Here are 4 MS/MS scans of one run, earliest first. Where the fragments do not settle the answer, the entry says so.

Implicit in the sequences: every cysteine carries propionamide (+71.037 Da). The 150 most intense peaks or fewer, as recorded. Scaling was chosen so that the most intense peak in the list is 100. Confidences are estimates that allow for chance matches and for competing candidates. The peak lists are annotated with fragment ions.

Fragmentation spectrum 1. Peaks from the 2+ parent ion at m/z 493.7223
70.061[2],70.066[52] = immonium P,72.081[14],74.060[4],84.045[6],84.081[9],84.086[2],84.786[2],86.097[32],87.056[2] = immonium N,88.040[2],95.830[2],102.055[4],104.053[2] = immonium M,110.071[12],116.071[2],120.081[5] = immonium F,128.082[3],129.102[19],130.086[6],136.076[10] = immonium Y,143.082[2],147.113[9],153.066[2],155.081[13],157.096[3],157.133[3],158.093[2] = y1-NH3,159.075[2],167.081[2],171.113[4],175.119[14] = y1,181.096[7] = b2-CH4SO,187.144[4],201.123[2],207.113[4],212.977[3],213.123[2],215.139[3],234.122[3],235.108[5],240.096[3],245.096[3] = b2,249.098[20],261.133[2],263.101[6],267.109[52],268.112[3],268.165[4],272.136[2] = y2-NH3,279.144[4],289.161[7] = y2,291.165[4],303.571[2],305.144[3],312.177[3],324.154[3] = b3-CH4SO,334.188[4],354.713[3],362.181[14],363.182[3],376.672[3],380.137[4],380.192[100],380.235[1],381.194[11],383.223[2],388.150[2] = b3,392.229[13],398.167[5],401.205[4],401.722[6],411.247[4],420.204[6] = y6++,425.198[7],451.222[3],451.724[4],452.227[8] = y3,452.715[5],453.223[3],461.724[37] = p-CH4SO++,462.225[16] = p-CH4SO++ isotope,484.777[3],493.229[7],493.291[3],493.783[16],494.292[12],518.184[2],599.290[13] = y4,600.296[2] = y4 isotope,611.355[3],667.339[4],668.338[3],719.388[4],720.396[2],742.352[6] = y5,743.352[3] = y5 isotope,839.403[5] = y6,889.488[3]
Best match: M(ox)PE(me)FYNR (prob. 75%)

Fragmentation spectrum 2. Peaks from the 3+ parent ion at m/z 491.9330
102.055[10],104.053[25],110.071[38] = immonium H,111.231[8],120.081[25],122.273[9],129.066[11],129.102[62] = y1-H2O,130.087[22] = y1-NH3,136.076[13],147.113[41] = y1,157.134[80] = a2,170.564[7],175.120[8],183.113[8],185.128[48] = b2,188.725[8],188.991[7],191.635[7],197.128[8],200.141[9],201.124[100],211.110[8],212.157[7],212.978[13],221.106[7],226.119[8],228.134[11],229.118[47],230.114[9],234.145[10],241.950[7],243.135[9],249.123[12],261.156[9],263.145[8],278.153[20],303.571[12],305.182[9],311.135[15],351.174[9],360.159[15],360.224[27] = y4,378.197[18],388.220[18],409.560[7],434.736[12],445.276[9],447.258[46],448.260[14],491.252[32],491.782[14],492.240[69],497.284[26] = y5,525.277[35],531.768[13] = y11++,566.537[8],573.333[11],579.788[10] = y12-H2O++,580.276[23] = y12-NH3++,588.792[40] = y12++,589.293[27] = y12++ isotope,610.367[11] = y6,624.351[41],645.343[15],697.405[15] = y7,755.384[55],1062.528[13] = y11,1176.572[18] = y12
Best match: LAINN(-nh3)GPNSLHGGVK (prob. 35%); or LAINNGPN(-nh3)SLHGGVK (prob. 35%)
Too few site-determining ions to place the modification firmly.

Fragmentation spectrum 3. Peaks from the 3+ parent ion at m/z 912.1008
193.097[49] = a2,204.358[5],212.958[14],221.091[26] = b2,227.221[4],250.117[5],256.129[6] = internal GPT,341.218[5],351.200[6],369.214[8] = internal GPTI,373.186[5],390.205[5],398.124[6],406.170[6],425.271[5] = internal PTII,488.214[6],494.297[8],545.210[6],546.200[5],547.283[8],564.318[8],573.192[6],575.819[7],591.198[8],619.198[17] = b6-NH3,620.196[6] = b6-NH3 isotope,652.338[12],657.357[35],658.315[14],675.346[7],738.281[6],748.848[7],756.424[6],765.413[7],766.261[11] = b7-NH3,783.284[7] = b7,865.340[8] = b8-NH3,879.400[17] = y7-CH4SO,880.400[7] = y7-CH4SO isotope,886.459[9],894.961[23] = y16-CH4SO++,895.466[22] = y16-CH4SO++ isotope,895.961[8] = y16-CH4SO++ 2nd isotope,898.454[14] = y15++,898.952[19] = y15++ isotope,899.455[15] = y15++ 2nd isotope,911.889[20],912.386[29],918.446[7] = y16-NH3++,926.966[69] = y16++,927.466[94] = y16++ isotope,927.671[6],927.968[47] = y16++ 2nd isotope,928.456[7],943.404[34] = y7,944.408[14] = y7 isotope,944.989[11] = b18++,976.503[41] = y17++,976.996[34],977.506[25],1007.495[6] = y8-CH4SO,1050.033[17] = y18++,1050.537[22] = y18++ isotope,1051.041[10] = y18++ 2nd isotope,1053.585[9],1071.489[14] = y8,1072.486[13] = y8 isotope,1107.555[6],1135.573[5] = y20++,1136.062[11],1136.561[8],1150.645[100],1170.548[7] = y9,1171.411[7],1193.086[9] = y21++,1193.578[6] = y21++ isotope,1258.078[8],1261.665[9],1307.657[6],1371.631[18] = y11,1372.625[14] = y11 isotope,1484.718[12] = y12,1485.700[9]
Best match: GYEN(deam)GNFVGPTIISNVKPNM(ox)TCYK (prob. 85%); or GYENGN(deam)FVGPTIISNVKPNM(ox)TCYK (prob. 15%)
Too few site-determining ions to place the modification firmly.
Theoretical neutral mass: 2733.2778 Da
Species: Bos taurus

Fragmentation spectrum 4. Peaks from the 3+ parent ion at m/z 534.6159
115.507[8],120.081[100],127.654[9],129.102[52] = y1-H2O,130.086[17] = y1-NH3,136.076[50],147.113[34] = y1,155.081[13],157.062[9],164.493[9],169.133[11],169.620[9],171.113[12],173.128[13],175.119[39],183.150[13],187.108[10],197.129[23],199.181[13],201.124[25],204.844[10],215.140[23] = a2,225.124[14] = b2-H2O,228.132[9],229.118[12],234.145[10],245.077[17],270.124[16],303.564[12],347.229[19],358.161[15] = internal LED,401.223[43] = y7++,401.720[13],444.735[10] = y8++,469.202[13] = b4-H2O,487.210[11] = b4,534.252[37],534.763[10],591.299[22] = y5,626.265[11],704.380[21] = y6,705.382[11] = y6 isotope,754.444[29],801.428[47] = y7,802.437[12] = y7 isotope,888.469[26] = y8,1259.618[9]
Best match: ELEDLLSPLEESVK with an M+1 precursor (prob. 90%)
Theoretical neutral mass: 1599.8243 Da
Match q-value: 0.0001
Species: Bos taurus

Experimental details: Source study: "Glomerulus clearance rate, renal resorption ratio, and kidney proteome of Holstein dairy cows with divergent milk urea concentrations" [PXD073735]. The sample was taken from Bos taurus. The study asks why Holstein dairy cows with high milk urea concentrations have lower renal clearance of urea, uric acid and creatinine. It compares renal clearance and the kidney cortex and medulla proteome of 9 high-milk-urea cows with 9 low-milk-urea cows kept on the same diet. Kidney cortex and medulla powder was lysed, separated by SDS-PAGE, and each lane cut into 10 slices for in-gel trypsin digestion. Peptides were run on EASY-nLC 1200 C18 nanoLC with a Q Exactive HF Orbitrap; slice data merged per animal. Sample conditions: strain: German Holstein; material: kidney cortex and medulla; medium: total mixed ration, 15% crude protein. Proteins were digested with trypsin. Instrument | Q Exactive HF.